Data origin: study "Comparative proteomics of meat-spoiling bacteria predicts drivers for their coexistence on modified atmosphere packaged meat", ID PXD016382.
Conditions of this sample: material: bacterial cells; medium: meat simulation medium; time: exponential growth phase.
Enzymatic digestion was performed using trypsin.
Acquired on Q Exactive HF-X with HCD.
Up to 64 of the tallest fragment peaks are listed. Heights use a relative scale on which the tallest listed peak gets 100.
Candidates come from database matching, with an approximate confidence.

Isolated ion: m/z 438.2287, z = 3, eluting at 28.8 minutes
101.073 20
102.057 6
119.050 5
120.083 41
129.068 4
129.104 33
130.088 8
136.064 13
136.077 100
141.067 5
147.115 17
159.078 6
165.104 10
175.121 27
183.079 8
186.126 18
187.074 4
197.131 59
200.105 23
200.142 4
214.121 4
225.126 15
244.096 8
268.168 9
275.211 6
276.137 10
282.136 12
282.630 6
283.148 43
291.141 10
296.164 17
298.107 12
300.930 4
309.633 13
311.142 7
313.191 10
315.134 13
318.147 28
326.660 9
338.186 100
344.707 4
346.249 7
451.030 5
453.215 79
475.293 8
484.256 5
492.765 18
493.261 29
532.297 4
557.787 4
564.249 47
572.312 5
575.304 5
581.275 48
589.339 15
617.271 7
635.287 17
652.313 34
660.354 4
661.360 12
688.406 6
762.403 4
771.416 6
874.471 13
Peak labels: 147.115 = y1 +K | 275.211 = y2 +K | 346.249 = y3 +A | 475.293 = y4 +E | 589.339 = y5 +N | 688.406 = y6 +V | 344.707 = y6^2 | 874.471 = y8 +GE | 575.304 = y10^2 +FQ | 311.142 = b2 +YF | 129.104 = y1-18 | 130.088 = y1-17 | 572.312 = y5-17 | 492.765 = y9-18^2 | 493.261 = y9-17^2 | 283.148 = a2 | 315.134 = int. QGE | 101.073 = immonium Q | 102.057 = immonium E | 120.083 = immonium F | 136.077 = immonium Y
Candidate sequences:
1) YFQGEVNEAKK - confident
Calculated mass: 1311.6459 Da; Bonds covered: 9 of 10